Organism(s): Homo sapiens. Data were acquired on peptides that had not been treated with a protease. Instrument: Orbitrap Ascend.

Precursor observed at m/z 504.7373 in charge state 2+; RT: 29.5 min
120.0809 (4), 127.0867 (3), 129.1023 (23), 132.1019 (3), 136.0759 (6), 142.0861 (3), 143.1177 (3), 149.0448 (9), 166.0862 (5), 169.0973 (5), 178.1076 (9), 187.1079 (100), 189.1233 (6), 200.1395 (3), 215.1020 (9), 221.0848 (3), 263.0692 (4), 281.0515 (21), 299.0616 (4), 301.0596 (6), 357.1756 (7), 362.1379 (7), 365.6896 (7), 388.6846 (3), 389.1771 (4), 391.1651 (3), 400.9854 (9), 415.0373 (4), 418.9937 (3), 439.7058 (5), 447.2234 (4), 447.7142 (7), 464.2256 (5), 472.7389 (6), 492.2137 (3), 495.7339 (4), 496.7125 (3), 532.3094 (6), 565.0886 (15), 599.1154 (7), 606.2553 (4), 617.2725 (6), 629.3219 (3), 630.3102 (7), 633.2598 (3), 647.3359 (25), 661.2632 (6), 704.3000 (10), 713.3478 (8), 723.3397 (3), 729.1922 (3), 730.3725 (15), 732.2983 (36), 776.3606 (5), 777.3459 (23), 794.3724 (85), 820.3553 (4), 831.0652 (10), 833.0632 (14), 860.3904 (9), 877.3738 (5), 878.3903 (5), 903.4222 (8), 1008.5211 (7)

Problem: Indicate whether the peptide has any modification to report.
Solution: Modified: yes (oxidation on M3).

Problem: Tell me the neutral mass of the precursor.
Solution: Mass (neutral) 1007.460 Da, computed as (m/z − 1.00728) × 2.

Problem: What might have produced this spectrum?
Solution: DVM[Oxidation]DKTNGL
Assignment confidence: firm

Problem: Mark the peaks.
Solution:
132.1019,y1
189.1233,y2
532.3094,y5
647.3359,y6
794.3724,y7
447.2234,y8 2+
215.1020,b2
362.1379,b3
820.3553,b7
877.3738,b8
629.3219,y6-H2O
630.3102,y6-NH3
730.3725,y7-CH4SO
776.3606,y7-H2O
777.3459,y7-NH3
388.6846,y7-H2O 2+
389.1771,y7-NH3 2+
187.1079,a2
472.7389,precursor-CH4SO 2+
495.7339,precursor-H2O 2+
263.0692,int. M[Oxidation]D
391.1651,int. M[Oxidation]DK
492.2137,int. M[Oxidation]DKT

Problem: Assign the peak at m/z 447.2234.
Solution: m/z 447.2234 is labelled y8 2+, which refers to the last 8 residues (VMDKTNGL), charge 2+.

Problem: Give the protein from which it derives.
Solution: Pumilio homolog 1 (PUM1, Q14671), residues 274 to 282.